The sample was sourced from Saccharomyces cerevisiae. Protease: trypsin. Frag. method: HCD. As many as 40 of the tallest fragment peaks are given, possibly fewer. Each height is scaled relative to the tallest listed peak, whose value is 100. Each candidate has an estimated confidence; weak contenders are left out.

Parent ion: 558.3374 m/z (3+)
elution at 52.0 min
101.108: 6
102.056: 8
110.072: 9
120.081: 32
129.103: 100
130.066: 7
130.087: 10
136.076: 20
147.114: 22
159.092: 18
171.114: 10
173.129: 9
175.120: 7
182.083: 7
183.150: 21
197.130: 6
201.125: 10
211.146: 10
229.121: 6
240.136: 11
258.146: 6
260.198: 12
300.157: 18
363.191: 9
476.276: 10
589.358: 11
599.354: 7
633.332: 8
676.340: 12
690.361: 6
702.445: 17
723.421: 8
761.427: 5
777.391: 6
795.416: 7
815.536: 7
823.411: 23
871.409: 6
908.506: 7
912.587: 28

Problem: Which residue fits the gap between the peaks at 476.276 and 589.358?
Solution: The observed gap, 113.082, agrees with the residue mass of leucine or isoleucine (L/I), 113.084.

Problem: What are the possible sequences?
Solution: KVEFEKPLLLLSEK, 99%

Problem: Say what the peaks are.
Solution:
ion	m/z
y1	147.114
y3	363.191
y4	476.276
y5	589.358
y6	702.445
y7	815.536
y8	912.587
y12^2+	723.421
b5	633.332
b6	761.427
y1-H2O	129.103
y1-NH3	130.087
y2-H2O	258.146
y2-NH3^2+	130.066
b2-NH3	211.146
a1	101.108
imm E	102.056
imm F	120.081